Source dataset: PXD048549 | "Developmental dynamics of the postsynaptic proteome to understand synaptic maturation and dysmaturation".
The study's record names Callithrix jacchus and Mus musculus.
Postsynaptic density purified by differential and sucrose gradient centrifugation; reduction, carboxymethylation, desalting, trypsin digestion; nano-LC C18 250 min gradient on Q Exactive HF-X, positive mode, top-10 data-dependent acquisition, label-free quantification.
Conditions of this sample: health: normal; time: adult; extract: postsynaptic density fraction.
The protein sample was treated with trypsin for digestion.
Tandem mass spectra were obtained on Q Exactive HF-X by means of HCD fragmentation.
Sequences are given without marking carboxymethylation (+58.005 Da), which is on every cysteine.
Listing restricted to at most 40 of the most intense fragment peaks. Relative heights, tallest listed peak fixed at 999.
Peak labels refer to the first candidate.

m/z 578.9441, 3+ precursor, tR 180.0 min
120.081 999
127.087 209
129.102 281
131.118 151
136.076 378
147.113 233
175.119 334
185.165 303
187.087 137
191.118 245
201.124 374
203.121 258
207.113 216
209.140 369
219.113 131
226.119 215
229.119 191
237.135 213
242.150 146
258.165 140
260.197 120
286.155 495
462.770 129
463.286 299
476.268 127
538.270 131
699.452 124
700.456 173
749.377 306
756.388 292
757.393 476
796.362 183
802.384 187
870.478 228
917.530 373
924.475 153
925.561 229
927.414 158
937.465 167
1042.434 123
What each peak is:
| m/z | ion |
|---|---|
| 129.102 | y1-H2O |
| 136.076 | immonium Y |
| 147.113 | y1 |
| 185.165 | a2 |
| 538.270 | y4 |
Peptide: VLQGSITHCAEPYMK
P(correct): 0.60
Measured neutral mass: 1733.810 Da